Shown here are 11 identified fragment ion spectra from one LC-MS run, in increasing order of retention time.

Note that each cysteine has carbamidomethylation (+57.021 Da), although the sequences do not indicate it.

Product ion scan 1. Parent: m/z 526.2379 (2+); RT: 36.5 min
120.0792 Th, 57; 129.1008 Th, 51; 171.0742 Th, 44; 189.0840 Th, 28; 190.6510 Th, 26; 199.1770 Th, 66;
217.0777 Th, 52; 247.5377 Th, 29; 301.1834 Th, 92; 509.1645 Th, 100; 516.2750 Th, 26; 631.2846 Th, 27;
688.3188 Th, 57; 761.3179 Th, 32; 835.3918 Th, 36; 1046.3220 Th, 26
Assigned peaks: 301.18 is y3; 120.08 is imm. F; 688.32 is y8; 217.08 is b2; 129.10 is y1-H2O; 835.39 is y9; 189.08 is a2; 516.28 is y6
Peptide: TDFGDGASPGK
Probability: 90%
Mods: none
Calculated monoisotopic mass: 1050.4618 Da
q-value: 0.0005

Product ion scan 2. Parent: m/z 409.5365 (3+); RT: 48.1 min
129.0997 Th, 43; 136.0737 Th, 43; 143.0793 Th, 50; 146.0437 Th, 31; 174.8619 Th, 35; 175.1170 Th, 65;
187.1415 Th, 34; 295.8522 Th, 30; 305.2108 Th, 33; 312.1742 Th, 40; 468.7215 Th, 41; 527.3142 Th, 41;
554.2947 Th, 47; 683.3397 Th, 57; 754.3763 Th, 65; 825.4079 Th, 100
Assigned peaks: 825.41 is y7; 175.12 is y1; 754.38 is y6; 683.34 is y5; 143.08 is b2; 554.29 is y4; 468.72 is y8-NH3^2; 312.17 is y2
Peptide: AAMQAAEELHR
Probability: 99%
Mods: none
Calculated monoisotopic mass: 1225.5874 Da
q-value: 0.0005

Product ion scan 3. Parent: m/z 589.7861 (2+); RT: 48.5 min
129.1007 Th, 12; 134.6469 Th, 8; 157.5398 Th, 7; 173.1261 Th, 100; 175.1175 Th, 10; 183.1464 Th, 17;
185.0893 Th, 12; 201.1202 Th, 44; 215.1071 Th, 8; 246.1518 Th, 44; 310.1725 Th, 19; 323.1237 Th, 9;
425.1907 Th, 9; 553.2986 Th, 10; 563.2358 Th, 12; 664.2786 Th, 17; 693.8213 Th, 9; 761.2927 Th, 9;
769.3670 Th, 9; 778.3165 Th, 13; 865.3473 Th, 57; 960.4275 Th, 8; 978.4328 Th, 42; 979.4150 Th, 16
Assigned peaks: 173.13 is a2; 865.35 is y8; 201.12 is b2; 246.15 is y2; 978.43 is y9; 664.28 is y6; 778.32 is y7; 563.24 is y5; 175.12 is y1; 761.29 is y7-NH3; 960.43 is y9-H2O
Peptide: SILSNTSDDAR
Probability: 99%
Mods: none
Calculated monoisotopic mass: 1177.5575 Da
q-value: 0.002

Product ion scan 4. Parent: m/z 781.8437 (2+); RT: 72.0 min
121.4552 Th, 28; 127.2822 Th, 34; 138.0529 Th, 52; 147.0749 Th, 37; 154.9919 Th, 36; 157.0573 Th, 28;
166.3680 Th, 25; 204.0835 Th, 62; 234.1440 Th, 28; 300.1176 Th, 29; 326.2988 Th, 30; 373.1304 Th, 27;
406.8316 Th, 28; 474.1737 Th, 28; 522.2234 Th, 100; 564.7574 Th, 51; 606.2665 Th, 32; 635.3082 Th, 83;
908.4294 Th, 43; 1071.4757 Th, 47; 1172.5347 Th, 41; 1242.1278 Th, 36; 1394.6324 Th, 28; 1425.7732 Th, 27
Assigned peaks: 522.22 is y4; 635.31 is y5; 1071.48 is y8; 908.43 is y7; 1172.53 is y9; 147.07 is a2; 474.17 is b5-H2O; 234.14 is y2; 157.06 is b2-H2O; 373.13 is b4-H2O
Peptide: SSDTTYCILCQSK
Probability: 90%
Mods: only the fixed ones
Calculated monoisotopic mass: 1561.6752 Da
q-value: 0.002

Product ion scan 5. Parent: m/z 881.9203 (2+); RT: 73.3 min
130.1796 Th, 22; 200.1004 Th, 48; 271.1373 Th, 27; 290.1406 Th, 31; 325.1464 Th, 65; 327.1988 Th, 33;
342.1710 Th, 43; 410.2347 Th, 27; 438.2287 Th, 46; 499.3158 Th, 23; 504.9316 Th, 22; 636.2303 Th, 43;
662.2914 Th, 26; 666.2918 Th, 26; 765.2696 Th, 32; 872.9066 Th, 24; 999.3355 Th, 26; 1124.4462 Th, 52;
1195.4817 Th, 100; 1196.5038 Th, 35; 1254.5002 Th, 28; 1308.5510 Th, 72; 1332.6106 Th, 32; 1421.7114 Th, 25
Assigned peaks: 1195.48 is y11; 325.15 is b4-NH3; 1124.45 is y10; 200.10 is b2; 438.23 is b5-NH3; 342.17 is b4; 327.20 is internal-AAAL; 271.14 is b3; 666.29 is y6; 872.91 is precursor-H2O^2
Peptide: QAAALLADEDVDETSSK
Probability: 90%
Mods: none
Calculated monoisotopic mass: 1761.8269 Da
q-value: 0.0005

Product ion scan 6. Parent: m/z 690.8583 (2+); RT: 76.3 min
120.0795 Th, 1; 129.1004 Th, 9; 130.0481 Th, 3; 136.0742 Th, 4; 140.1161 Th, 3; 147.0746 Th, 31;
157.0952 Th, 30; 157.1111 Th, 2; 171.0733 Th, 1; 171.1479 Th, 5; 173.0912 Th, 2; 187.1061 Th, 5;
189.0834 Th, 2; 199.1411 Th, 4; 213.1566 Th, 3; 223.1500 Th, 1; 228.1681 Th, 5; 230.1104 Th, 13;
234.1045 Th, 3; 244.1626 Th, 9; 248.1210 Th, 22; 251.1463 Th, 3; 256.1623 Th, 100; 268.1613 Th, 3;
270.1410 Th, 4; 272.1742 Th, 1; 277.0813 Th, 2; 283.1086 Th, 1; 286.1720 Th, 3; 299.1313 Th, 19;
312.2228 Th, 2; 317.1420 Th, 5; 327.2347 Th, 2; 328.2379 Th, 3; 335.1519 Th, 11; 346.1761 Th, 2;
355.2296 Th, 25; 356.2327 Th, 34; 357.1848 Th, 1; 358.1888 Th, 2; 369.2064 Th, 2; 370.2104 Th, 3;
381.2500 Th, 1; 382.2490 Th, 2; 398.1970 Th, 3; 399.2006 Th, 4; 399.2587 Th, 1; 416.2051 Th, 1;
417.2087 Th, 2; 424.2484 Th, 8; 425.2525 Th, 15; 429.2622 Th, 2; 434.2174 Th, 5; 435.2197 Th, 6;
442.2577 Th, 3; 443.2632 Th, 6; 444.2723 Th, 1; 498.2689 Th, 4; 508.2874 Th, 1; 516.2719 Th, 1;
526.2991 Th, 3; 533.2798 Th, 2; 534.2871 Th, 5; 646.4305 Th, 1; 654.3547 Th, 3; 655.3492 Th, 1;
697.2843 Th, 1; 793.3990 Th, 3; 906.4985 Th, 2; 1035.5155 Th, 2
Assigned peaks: 129.10 is y1-H2O; 244.16 is y2; 171.15 is a2; 136.07 is imm. Y; 199.14 is b2; 793.40 is y7; 346.18 is b3; 1035.52 is y9; 444.27 is y4
Peptide: VVM[+15.9949]ELYADTVPK
Probability: 90%
Mods: oxidation on M3
Calculated monoisotopic mass: 1379.7007 Da
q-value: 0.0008

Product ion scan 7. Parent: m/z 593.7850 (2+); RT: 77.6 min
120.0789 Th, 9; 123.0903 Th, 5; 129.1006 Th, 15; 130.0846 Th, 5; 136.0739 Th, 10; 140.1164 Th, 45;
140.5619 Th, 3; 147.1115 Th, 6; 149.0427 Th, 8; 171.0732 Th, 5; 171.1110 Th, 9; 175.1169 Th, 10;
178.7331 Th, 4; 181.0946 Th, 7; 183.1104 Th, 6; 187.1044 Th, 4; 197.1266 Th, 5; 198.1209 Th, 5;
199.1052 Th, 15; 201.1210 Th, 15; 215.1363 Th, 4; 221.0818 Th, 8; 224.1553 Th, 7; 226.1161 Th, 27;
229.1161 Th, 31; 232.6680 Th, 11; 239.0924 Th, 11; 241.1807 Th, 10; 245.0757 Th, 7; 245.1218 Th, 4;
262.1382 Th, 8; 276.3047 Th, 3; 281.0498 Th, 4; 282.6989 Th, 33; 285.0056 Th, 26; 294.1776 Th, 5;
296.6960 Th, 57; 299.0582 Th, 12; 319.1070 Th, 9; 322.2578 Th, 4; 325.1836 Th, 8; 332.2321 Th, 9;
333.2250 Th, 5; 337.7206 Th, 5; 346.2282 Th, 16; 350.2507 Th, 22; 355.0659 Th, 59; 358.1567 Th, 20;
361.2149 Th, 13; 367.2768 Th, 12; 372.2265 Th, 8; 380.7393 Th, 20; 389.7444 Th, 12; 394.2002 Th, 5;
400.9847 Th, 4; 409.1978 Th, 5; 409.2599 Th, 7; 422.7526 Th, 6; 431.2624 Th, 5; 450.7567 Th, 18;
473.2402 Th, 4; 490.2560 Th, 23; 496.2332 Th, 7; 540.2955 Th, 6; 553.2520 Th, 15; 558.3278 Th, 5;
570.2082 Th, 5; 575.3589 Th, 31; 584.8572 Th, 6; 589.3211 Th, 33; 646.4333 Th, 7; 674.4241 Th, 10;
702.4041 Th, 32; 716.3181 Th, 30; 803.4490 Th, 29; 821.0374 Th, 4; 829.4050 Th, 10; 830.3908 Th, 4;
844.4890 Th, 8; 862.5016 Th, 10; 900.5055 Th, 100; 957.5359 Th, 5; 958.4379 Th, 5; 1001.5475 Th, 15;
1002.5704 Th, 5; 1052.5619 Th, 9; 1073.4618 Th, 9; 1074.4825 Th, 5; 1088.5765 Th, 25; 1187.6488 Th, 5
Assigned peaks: 229.12 is b2; 716.32 is y6; 358.16 is b3; 201.12 is a2; 129.10 is y1-H2O; 553.25 is y5; 829.41 is y7; 136.07 is imm. Y; 1073.46 is y9; 120.08 is imm. F; 262.14 is y2; 496.23 is y4; 147.11 is y1; 958.44 is y8; 130.08 is y1-NH3; 409.20 is y3
Peptide: LDEIYGSFDK
Probability: 99%
Mods: none
Calculated monoisotopic mass: 1185.5554 Da
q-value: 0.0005

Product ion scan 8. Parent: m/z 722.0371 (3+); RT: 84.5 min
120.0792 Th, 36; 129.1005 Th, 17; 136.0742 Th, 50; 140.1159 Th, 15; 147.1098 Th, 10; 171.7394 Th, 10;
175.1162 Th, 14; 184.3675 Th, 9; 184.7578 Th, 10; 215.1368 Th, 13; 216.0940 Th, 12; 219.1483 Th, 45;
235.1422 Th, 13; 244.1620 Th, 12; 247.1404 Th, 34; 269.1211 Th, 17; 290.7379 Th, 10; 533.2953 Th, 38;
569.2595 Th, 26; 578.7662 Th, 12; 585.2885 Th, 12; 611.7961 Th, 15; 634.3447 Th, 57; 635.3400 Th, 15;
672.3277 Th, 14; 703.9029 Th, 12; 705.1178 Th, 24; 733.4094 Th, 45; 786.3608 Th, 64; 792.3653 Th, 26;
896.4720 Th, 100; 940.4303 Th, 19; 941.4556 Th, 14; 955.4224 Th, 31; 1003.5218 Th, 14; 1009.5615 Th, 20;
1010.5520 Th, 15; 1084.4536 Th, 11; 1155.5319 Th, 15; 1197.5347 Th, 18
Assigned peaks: 896.47 is y8; 786.36 is b7; 634.34 is y6; 136.07 is imm. Y; 733.41 is y7; 533.30 is y5; 569.26 is b11-H2O^2; 1009.56 is y9; 940.43 is b9; 269.12 is internal-NPG; 1155.53 is b11; 175.12 is y1; 672.33 is b6; 215.14 is internal-TL; 585.29 is b5; 216.09 is internal-NT
Peptide: GREEISNPGNTLYVTGLSTR
Probability: 99%
Mods: none
Calculated monoisotopic mass: 2163.0920 Da
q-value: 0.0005

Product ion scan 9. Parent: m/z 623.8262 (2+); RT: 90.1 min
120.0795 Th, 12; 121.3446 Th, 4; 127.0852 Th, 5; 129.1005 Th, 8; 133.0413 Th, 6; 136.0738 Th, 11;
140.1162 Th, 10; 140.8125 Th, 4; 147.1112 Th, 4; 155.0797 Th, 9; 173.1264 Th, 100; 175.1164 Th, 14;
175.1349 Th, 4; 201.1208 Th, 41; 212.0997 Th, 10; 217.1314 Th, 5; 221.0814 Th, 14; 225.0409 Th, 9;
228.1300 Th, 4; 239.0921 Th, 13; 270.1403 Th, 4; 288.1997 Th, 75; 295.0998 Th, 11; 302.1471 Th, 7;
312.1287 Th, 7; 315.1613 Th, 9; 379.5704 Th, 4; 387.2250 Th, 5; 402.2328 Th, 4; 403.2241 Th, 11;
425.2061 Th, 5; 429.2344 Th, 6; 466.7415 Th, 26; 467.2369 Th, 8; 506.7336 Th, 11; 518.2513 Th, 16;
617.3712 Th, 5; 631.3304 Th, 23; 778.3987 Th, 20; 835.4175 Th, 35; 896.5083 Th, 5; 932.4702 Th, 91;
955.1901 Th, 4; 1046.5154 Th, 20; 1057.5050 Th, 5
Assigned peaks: 173.13 is a2; 932.47 is y8; 288.20 is y2; 201.12 is b2; 835.42 is y7; 466.74 is y8^2; 631.33 is y5; 778.40 is y6; 1046.52 is y9; 518.25 is y4; 175.12 is y1; 120.08 is imm. F; 403.22 is y3; 212.10 is internal-NP; 315.16 is b3; 155.08 is internal-PG; 302.15 is internal-PGF; 127.09 is internal-PG-CO; 228.13 is internal-IN
Peptide: SINPGFIDDIR
Probability: 99%
Mods: none
Calculated monoisotopic mass: 1245.6354 Da
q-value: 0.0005

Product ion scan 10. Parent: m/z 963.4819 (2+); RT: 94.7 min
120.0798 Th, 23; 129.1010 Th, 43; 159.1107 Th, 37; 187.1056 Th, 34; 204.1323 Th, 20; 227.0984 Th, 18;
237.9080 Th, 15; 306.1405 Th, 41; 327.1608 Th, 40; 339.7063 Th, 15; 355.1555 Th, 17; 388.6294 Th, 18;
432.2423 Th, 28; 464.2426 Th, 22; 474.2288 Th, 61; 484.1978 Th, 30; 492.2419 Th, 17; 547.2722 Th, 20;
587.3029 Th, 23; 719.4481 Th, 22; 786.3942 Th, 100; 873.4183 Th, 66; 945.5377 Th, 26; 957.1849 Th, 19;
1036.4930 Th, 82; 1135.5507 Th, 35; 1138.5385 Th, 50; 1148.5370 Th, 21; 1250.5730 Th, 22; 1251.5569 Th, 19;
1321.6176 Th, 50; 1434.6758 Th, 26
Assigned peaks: 786.39 is y8; 1036.49 is y10; 873.42 is y9; 474.23 is b5-H2O; 1321.62 is y13; 129.10 is y1-H2O; 306.14 is internal-TGF; 327.16 is b4-H2O; 159.11 is a2; 1135.55 is y11; 187.11 is b2; 484.20 is internal-PAADE; 432.24 is y4; 1434.68 is y14; 120.08 is imm. F; 587.30 is b6-H2O; 1250.57 is y12; 204.13 is y2; 547.27 is y5; 355.16 is internal-PAAD; 492.24 is b5
Peptide: SVTGFLADVYSPAADEVGK
Probability: 99%
Mods: none
Calculated monoisotopic mass: 1924.9418 Da
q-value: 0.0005

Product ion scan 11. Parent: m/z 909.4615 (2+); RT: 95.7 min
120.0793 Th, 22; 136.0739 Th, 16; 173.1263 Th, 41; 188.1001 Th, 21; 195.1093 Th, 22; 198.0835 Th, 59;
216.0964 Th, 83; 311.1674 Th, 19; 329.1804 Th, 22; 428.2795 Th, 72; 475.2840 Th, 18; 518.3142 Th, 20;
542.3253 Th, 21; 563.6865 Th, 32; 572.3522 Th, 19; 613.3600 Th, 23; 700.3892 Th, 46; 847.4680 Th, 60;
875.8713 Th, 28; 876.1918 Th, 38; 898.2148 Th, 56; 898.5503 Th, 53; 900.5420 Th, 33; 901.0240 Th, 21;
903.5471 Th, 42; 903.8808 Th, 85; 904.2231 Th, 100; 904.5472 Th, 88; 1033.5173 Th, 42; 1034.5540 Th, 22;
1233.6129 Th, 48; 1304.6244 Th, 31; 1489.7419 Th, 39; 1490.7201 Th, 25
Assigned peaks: 216.10 is b2; 428.28 is y4; 847.47 is y8; 198.08 is b2-H2O; 1233.61 is y11; 700.39 is y7; 1489.74 is y14; 613.36 is y6; 329.18 is b3; 120.08 is imm. F; 188.10 is a2; 542.33 is y5; 311.17 is b3-H2O
Peptide: NTIGQAEAWFSANPLAK
Probability: 99%
Mods: none
Calculated monoisotopic mass: 1816.9108 Da
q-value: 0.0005

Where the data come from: Sample details: organism: Nicotiana benthamiana. The protein sample was treated with trypsin for digestion. Measured on Orbitrap Exploris 480 (HCD).